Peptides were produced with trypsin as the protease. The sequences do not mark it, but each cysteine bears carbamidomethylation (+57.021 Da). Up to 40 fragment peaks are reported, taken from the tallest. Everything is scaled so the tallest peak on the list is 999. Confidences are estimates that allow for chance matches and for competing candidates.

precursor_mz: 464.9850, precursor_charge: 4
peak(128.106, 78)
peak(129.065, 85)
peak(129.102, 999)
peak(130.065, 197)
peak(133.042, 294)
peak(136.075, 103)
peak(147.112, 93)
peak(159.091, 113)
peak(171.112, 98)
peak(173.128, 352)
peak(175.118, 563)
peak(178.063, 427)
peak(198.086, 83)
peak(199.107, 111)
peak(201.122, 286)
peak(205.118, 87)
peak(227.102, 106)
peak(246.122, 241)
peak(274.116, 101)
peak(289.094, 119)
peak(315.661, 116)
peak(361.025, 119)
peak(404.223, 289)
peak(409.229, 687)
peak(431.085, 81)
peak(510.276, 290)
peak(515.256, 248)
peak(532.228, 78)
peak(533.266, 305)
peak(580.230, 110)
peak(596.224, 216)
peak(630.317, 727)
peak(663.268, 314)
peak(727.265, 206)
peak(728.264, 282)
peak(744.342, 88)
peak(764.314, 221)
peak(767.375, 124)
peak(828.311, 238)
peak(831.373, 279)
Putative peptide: KAPEDCKLSPTPEQTR
Confidence: 0.90
Could also be: none
Formula: C77H129N23O28S
Precursor mass error: +0.6 ppm
Matched intensity: 27%
Measured neutral mass: 1855.911 Da
Order not fixed by the main ion series: K1-S9, P10-T11, Q14-T15
Fragment matches:
peak(128.106, 78) [unassigned]
peak(129.065, 85) [unassigned]
peak(129.102, 999) [unassigned]
peak(130.065, 197) [unassigned]
peak(133.042, 294) [C(cam) immonium]
peak(136.075, 103) [unassigned]
peak(147.112, 93) [unassigned]
peak(159.091, 113) [unassigned]
peak(171.112, 98) [unassigned]
peak(173.128, 352) [unassigned]
peak(175.118, 563) [y1]
peak(178.063, 427) [unassigned]
peak(198.086, 83) [unassigned]
peak(199.107, 111) [unassigned]
peak(201.122, 286) [unassigned]
peak(205.118, 87) [unassigned]
peak(227.102, 106) [unassigned]
peak(246.122, 241) [unassigned]
peak(274.116, 101) [unassigned]
peak(289.094, 119) [unassigned]
peak(315.661, 116) [y5^2]
peak(361.025, 119) [unassigned]
peak(404.223, 289) [y3]
peak(409.229, 687) [unassigned]
peak(431.085, 81) [unassigned]
peak(510.276, 290) [unassigned]
peak(515.256, 248) [b9^2]
peak(532.228, 78) [unassigned]
peak(533.266, 305) [y4]
peak(580.230, 110) [unassigned]
peak(596.224, 216) [unassigned]
peak(630.317, 727) [y5]
peak(663.268, 314) [unassigned]
peak(727.265, 206) [unassigned]
peak(728.264, 282) [unassigned]
peak(744.342, 88) [unassigned]
peak(764.314, 221) [unassigned]
peak(767.375, 124) [unassigned]
peak(828.311, 238) [unassigned]
peak(831.373, 279) [unassigned]